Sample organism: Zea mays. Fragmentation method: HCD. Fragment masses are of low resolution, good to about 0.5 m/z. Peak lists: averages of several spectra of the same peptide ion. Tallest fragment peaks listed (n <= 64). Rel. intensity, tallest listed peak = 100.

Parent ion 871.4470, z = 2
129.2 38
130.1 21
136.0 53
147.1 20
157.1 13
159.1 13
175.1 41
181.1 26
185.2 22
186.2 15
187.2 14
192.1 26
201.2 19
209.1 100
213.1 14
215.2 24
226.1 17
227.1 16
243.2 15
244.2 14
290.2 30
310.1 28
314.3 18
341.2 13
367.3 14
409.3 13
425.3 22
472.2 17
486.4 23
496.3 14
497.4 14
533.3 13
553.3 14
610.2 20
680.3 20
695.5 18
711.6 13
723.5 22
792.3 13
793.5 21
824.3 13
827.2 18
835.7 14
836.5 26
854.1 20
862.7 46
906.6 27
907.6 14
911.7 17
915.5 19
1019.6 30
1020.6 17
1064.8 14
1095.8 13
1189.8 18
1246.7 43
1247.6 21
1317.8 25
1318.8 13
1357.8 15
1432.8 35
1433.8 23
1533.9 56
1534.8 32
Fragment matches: y(1) +R 175.1; y(2) +D 290.2; y(4) +QD 533.3; y(5) +F 680.3; y(6) +L 793.5; y(7) +L 906.6; y(8) +I 1019.6; y(10) +GL 1189.8; y(11) +G 1246.7; y(12) +A 1317.8; y(13) +D 1432.8; y(14) +T 1533.9; b(2) +AH 209.1; b(3) +T 310.1; b(4) +D 425.3; b(5) +A 496.3; b(6) +G 553.3; b(7) +G 610.2; b(8) +L 723.5; b(9) +I 836.5; y(1)-18 157.1; y(15)-18^2 827.2; a(2) 181.1; parent-18^2 862.7; y(7) 13C 907.6; y(8) 13C 1020.6; y(11) 13C 1247.6; y(12) 13C 1318.8; y(13) 13C 1433.8; y(14) 13C 1534.8
Likeliest peptide: AHTDAGGLILLFQDDR [firm, 99%]
Mods: none
Chemical formula: C76H120N22O25
Theoretical neutral mass: 1740.8795 Da
Bonds covered: 13 of 15